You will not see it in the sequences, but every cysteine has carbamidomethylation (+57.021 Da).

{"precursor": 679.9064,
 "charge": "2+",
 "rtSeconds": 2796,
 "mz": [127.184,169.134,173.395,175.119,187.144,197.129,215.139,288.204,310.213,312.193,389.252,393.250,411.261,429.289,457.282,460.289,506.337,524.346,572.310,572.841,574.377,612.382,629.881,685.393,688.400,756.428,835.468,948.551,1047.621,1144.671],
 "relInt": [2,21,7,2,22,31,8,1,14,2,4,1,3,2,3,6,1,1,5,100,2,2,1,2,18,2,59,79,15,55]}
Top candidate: TLPVIFDIATLR (0.99)
Formula: C64H107N15O17
Mass error: +1.0 ppm
Intensity explained: 92%
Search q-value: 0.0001
Measured neutral mass: 1357.798 Da
Order not shown by the fragments: T1-L2, D7-I8
Interpreted peaks: y1+ = 175.119, a2+ = 187.144, b2-H2O+ = 197.129, b2+ = 215.139, y2+ = 288.204, internal LPV = 310.213, b3+ = 312.193, y3+ = 389.252, b4-H2O+ = 393.250, b4+ = 411.261, internal PVIF = 457.282, y4+ = 460.289, b5-H2O+ = 506.337, b5+ = 524.346, internal PVIFD = 572.310, y10++ = 572.841, internal PVIFDI = 685.393, y6+ = 688.400, y7+ = 835.468, y8+ = 948.551, y9+ = 1047.621, y10+ = 1144.671

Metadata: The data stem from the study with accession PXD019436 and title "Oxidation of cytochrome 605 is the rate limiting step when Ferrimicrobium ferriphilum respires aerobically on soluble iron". Species sampled: Ferrimicrobium acidiphilum DSM 19497. The sample: run type: fraction series; strain: DSM 19497; material: cells; fraction: basic reverse phase fraction 04. The peptides result from digestion with trypsin. Peptides were fragmented with HCD and the spectra were recorded on Orbitrap Fusion.